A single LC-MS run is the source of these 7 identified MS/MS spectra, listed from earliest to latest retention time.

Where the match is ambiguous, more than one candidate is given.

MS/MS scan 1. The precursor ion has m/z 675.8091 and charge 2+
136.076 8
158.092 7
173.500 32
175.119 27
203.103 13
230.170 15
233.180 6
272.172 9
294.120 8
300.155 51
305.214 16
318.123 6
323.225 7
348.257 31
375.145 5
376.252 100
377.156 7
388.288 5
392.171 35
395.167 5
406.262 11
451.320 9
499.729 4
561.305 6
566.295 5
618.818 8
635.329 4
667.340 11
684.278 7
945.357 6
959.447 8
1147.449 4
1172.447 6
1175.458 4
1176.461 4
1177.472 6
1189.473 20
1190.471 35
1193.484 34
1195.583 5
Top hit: (+304.21)-TC(+57.02)TYEGC(+57.02)R
Estimated confidence: very likely
Close rivals: none found
Elemental formula: C48[13C]7H88N14[15N]2O19S2
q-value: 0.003
Peak labels: 136.08 [immonium Y] | 158.09 [y1-NH3] | 175.12 [y1] | 305.21 [intact tag] | 318.12 [y2-NH3] | 375.15 [y3-NH3] | 392.17 [y3] | 406.26 [b1] | 566.30 [b2] | 667.34 [b3] | 684.28 [y5] | 945.36 [y7] | 959.45 [b5]

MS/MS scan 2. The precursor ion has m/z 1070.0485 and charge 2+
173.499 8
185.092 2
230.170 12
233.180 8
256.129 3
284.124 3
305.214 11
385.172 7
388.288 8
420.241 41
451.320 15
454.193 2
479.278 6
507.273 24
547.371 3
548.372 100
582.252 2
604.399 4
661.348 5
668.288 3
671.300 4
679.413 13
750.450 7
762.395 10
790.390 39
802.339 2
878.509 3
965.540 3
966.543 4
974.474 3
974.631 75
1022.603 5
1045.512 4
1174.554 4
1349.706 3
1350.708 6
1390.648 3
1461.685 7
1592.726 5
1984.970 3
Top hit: (+304.21)-DSPGEPSAESQAMPK(+304.21)
Estimated confidence: near certain
Close rivals: none found
Elemental formula: C78[13C]14H149N19[15N]4O32S
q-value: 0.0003
Peak labels: 185.09 [int. SP] | 256.13 [int. PSA] | 284.12 [int. PGE] | 305.21 [intact tag] | 385.17 [int. EPSA] | 420.24 [b1] | 451.32 [y1] | 479.28 [a2] | 507.27 [b2] | 548.37 [y2] | 661.35 [b4] | 679.41 [y3] | 750.45 [y4] | 762.40 [a5] | 790.39 [b5] | 878.51 [y5] | 965.54 [y6] | 966.54 [y6 M+1] | 974.47 [b7] | 1045.51 [b8] | 1174.55 [b9] | 1349.71 [y10]

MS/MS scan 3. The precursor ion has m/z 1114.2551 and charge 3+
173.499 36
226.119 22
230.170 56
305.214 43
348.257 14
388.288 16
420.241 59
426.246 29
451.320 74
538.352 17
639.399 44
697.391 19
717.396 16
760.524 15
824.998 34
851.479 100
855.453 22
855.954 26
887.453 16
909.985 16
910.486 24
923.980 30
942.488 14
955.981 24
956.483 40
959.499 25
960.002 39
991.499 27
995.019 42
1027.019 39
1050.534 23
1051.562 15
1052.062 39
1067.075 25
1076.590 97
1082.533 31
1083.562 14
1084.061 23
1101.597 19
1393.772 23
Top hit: (+304.21)-M(+15.99)QSK(+304.21)PGEDFEHAALVPQPDTSK(+304.21)
Estimated confidence: very likely
Close rivals: none found
Elemental formula: C128[13C]21H237N31[15N]6O46S
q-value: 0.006
Peak labels: 305.21 [intact tag] | 426.25 [y5++] | 451.32 [y1] | 538.35 [y2] | 639.40 [y3] | 851.48 [y5] | 887.45 [b10++] | 955.98 [b11++] | 956.48 [b11++ M+1] | 991.50 [b12++] | 1027.02 [b13++] | 1076.59 [y7] | 1083.56 [b14++] | 1084.06 [b14++ M+1]

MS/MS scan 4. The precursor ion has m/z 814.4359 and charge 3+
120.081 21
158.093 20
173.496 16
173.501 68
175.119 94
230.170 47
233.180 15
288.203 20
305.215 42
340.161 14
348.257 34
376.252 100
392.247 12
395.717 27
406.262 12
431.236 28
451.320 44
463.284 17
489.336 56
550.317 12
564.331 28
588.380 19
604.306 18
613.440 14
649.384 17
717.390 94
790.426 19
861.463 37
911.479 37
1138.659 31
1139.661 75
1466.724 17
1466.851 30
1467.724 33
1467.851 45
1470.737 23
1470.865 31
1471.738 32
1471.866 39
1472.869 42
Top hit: (+304.21)-SATPEALAFVQAM(+15.99)TDHK(+304.21)
Estimated confidence: very likely
Close rivals: none found
Elemental formula: C95[13C]14H175N23[15N]4O33S
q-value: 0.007
Peak labels: 120.08 [immonium F] | 305.22 [intact tag] | 392.25 [b1] | 451.32 [y1] | 463.28 [b2] | 564.33 [b3] | 588.38 [y2] | 790.43 [b5] | 861.46 [b6]

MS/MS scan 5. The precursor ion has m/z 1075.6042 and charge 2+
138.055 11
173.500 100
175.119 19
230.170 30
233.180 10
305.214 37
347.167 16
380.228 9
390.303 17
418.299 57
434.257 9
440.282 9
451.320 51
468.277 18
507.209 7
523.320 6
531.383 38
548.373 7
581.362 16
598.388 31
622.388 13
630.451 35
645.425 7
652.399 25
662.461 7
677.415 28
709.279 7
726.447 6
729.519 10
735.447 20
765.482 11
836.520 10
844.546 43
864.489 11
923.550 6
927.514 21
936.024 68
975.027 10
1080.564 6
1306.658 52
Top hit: (+304.21)-LLVVDPETDEHFK(+304.21)
Estimated confidence: near certain
Close rivals: none found
Elemental formula: C86[13C]14H158N18[15N]4O29
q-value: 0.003
Peak labels: 305.21 [intact tag] | 390.30 [a1] | 418.30 [b1] | 451.32 [y1] | 531.38 [b2] | 581.36 [y2-NH3] | 598.39 [y2] | 630.45 [b3] | 709.28 [int. PETDEH] | 729.52 [b4] | 735.45 [y3] | 844.55 [b5] | 864.49 [y4] | 1080.56 [y6] | 1306.66 [y8]

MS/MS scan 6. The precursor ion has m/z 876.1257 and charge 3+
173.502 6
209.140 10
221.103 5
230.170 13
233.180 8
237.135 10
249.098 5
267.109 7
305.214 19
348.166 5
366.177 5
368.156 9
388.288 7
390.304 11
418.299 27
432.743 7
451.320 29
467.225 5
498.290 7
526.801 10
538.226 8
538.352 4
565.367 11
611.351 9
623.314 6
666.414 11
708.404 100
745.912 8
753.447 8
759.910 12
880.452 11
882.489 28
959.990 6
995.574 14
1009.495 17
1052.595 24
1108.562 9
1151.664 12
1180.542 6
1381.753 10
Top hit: (+304.21)-LFTSELGVTEHVEGDPC(+57.02)K(+304.21)
Estimated confidence: near certain
Close rivals: none found
Elemental formula: C103[13C]14H186N24[15N]4O37S
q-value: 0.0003
Peak labels: 209.14 [int. HV-CO] | 237.14 [int. HV] | 249.10 [int. EH-H2O] | 267.11 [int. EH] | 305.21 [intact tag] | 348.17 [int. EHV-H2O] | 366.18 [int. EHV] | 368.16 [int. TEH] | 390.30 [a1] | 418.30 [b1] | 451.32 [y1] | 467.23 [int. VTEH] | 565.37 [b2] | 611.35 [y2] | 623.31 [y8++] | 666.41 [b3] | 708.40 [y3] | 753.45 [b4] | 759.91 [b11++] | 880.45 [y5] | 882.49 [b5] | 959.99 [b15++] | 995.57 [b6] | 1009.50 [y6] | 1052.60 [b7] | 1108.56 [y7] | 1151.66 [b8] | 1381.75 [b10]

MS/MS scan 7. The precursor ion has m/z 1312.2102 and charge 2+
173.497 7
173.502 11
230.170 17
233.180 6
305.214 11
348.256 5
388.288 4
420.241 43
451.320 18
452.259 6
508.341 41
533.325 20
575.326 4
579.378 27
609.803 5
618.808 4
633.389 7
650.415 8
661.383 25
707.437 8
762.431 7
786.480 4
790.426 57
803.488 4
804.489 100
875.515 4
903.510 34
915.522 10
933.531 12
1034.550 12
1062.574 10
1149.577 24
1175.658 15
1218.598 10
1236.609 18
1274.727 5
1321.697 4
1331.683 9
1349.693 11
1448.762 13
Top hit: (+304.21)-DLQEIMDSLVLEEPGAAGK(+304.21)
Estimated confidence: near certain
Close rivals: none found
Elemental formula: C102[13C]14H193N23[15N]4O38S
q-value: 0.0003
Peak labels: 305.21 [intact tag] | 420.24 [b1] | 451.32 [y1] | 508.34 [y2] | 533.33 [b2] | 579.38 [y3] | 633.39 [a3] | 650.42 [y4] | 661.38 [b3] | 707.44 [y5] | 762.43 [a4] | 790.43 [b4] | 804.49 [y6] | 875.52 [a5] | 903.51 [b5] | 915.52 [y7-H2O] | 933.53 [y7] | 1034.55 [b6] | 1062.57 [y8] | 1149.58 [b7] | 1175.66 [y9] | 1218.60 [b8-H2O] | 1236.61 [b8] | 1274.73 [y10] | 1321.70 [a9] | 1331.68 [b9-H2O] | 1349.69 [b9] | 1448.76 [b10]

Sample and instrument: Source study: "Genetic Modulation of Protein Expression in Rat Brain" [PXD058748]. The sample analysed here came from Rattus norvegicus. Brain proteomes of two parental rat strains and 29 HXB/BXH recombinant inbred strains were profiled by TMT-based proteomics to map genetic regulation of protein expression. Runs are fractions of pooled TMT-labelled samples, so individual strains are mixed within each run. Experimental condition: material: whole brain. Cleaved with trypsin. Instrument = Orbitrap Fusion; fragmentation = HCD.